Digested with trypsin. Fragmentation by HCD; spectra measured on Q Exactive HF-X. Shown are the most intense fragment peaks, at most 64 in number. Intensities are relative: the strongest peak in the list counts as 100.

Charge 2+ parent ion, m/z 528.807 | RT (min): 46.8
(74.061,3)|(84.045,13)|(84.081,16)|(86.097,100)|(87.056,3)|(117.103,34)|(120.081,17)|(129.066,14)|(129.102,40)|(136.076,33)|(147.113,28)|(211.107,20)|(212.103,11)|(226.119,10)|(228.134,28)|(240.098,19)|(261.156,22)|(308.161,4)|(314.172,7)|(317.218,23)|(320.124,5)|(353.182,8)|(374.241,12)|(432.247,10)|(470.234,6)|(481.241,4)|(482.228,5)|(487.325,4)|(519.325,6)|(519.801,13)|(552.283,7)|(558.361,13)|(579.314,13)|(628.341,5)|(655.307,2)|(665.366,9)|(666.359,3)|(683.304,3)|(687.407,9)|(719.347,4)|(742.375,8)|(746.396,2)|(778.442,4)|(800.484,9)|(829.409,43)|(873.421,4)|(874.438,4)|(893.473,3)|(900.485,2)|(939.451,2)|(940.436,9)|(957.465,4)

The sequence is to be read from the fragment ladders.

Precursor: m/z 528.807; charge: 2+; neutral mass: 1055.599 Da.

From a start of water plus a proton (19.018), the y ions read from the C-terminal end:
y1 147.113: +128.095 = K
y2 261.156: +114.043 = N
y3 374.241: +113.085 = L/I
y4 487.325: +113.084 = L/I
y5 558.361: +71.036 = A
y6 687.407: +129.046 = E
y7 800.484: +113.077 = L/I
Gap between the last y ion and the whole peptide (MH+): 256.12 = tentatively Q + Q

Partial sequence: <256.12>LEALLNK. Leu and Ile weigh the same, so both are written L.

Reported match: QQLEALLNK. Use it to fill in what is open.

256.12 = QQ (calculated 256.117)
Whole peptide: calculated 1055.598 Da, measured 1055.599.

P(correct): 0.99
Explained peaks: 84.045 imm. E-H2O | 84.081 imm. K-NH3 | 86.097 imm. L/I | 87.056 imm. N | 129.102 y1-H2O | 147.113 y1 | 240.098 b2-NH3 | 261.156 y2 | 314.172 int(LEA) | 353.182 b3-NH3 | 374.241 y3 | 481.241 b4-H2O | 482.228 b4-NH3 | 487.325 y4 | 519.801 precursor-H2O²⁺ | 552.283 b5-H2O | 558.361 y5 | 665.366 b6-H2O | 687.407 y6 | 778.442 b7-H2O | 800.484 y7 | 893.473 b8-NH3
Likely interfering peptide: VQSYFDGIK/2 at m/z 528.77, with 228.134 b2 | 317.218 y3 | 432.247 y4 | 579.314 y5 | 742.375 y6 | 829.409 y7 | 957.465 y8